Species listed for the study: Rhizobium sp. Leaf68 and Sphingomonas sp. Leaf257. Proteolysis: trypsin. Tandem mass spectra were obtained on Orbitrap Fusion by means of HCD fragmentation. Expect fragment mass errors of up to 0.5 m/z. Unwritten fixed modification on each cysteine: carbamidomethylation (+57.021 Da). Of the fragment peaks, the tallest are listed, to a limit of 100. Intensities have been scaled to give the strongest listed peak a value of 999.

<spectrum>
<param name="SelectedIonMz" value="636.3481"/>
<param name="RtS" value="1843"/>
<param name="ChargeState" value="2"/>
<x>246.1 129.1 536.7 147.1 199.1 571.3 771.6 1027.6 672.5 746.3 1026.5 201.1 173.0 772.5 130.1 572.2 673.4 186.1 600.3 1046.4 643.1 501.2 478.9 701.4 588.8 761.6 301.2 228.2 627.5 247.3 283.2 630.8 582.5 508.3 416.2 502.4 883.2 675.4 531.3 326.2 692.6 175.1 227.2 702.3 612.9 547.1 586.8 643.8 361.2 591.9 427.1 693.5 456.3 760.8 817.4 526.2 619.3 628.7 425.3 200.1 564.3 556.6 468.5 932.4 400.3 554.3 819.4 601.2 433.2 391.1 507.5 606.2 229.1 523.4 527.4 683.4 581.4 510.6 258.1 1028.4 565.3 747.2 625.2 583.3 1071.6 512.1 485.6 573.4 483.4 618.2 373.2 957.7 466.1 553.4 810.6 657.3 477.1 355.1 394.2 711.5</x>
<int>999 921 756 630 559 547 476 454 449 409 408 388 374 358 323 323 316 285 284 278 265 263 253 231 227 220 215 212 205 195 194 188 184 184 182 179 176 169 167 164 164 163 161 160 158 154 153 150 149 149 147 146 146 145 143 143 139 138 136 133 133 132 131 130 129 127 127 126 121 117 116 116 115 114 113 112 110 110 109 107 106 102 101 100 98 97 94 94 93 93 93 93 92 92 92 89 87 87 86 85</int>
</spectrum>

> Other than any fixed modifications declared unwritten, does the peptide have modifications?
No, there is none to report.

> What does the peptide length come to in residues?
Length: 12 residues.

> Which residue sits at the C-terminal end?
The residue is lysine (K).

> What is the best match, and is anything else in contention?
  AEDGKVTPLDVK [99%]

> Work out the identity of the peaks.
* 246.1 = y2+
* 129.1 = y1-H2O+
* 536.7 = y10++
* 147.1 = y1+
* 571.3 = y5+
* 771.6 = y7+
* 672.5 = y6+
* 1026.5 = b10+
* 201.1 = b2+
* 173.0 = a2+
* 600.3 = b6+
* 501.2 = b5+
* 478.9 = y9++
* 701.4 = b7+
* 228.2 = y2-H2O+
* 627.5 = prec-H2O++
* 361.2 = y3+
* 456.3 = y4-H2O+ or b9++
* 601.2 = b6+ M+1
* 683.4 = b7-H2O+
* 1071.6 = y10+
* 373.2 = b4+
* 355.1 = b4-H2O+

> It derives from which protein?
Co-chaperonin GroES (groES, A0A147ISY4, Sphingomonas sanguinis), residues 49 to 60.

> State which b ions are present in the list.
b2, b4, b5, b6, b7 and b10.